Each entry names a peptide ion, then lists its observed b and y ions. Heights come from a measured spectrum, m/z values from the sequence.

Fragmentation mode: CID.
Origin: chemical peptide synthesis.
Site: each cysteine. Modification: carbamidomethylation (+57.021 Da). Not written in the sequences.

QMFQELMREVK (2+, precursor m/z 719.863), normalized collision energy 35
(246.181 38) <y2>
(260.106 10) <b2>
(331.686 2) <y5^2>
(375.224 8) <y3>
(388.228 6) <y6^2>
(407.175 18) <b3>
(452.750 2) <y7^2>
(516.779 12) <y8^2>
(531.325 46) <y4>
(535.233 10) <b4>
(590.313 35) <y9^2>
(597.276 69) <b9^2>
(646.810 56) <b10^2>
(662.365 51) <y5>
(664.276 12) <b5>
(775.449 49) <y6>
(777.360 8) <b6>
(904.492 44) <y7>
(908.400 7) <b7>
(1032.551 27) <y8>
(1064.502 13) <b8>
(1179.619 54) <y9>
(1193.544 100) <b9>
(1292.613 62) <b10>
(1310.660 12) <y10>

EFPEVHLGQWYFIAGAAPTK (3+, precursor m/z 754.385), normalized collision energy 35
(244.147 2) <y5^2>
(248.160 2) <y2>
(277.118 7) <b2>
(308.177 1) <y7^2>
(345.213 29) <y3>
(364.719 2) <y8^2>
(370.174 1) <b6^2>
(374.171 1) <b3>
(416.250 28) <y4>
(438.253 2) <y9^2>
(455.227 2) <b8^2>
(487.287 12) <y5>
(503.214 2) <b4>
(519.256 3) <b9^2>
(519.785 3) <y10^2>
(544.309 100) <y6>
(602.282 4) <b5>
(612.296 10) <b10^2>
(612.824 10) <y11^2>
(615.346 60) <y7>
(693.828 32) <b11^2>
(705.364 4) <y13^2>
(728.430 36) <y8>
(739.341 8) <b6>
(767.362 6) <b12^2>
(823.904 40) <b13^2>
(830.436 4) <y15^2>
(852.425 3) <b7>
(859.422 83) <b14^2>
(875.499 39) <y9>
(879.970 14) <y16^2>
(887.933 17) <b15^2>
(909.446 9) <b8>
(923.452 67) <b16^2>
(958.970 89) <b17^2>
(993.018 67) <y18^2>
(1007.497 1) <b18^2>
(1037.505 3) <b9>
(1038.562 8) <y10>
(1058.020 13) <b19^2>
(1066.552 3) <y19^2>
(1223.584 2) <b10>
(1224.641 2) <y11>
(1352.700 1) <y12>
(1386.648 1) <b11>
(1409.721 1) <y13>
(1533.716 1) <b12>

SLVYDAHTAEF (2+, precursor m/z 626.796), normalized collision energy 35
(201.123 17) <b2>
(295.129 9) <y2>
(300.192 28) <b3>
(338.158 1) <y6^2>
(366.166 1) <y3>
(444.217 5) <b8^2>
(463.255 9) <b4>
(467.214 10) <y4>
(477.204 2) <y8^2>
(479.735 7) <b9^2>
(526.738 62) <y9^2>
(544.256 99) <b10^2>
(578.282 7) <b5>
(583.280 2) <y10^2>
(604.273 20) <y5>
(649.319 3) <b6>
(675.310 11) <y6>
(786.378 18) <b7>
(790.337 29) <y7>
(887.426 19) <b8>
(953.400 100) <y8>
(958.463 54) <b9>
(1052.468 55) <y9>
(1087.505 92) <b10>
(1165.552 1) <y10>

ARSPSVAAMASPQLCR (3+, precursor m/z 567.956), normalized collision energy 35
(175.119 2) <y1>
(228.146 2) <b2>
(250.135 1) <b5^2>
(315.178 4) <b3>
(335.150 15) <y2>
(335.188 15) <b7^2>
(337.176 25) <y5^2>
(370.706 23) <b8^2>
(380.692 17) <y6^2>
(412.230 2) <b4>
(416.211 13) <y7^2>
(436.226 47) <b9^2>
(448.234 10) <y3>
(471.745 100) <b10^2>
(481.731 13) <y8^2>
(499.262 4) <b5>
(515.261 96) <b11^2>
(517.250 11) <y9^2>
(563.787 1) <b12^2>
(576.292 6) <y4>
(598.331 9) <b6>
(602.302 7) <y11^2>
(627.817 18) <b13^2>
(669.368 11) <b7>
(673.345 87) <y5>
(684.359 26) <b14^2>
(694.345 2) <y13^2>
(737.861 9) <y14^2>
(740.405 22) <b8>
(760.377 65) <y6>
(764.374 16) <b15^2>
(831.414 19) <y7>
(871.445 11) <b9>
(942.483 7) <b10>
(962.455 5) <y8>
(1029.515 7) <b11>
(1033.492 1) <y9>
(1290.629 1) <y12>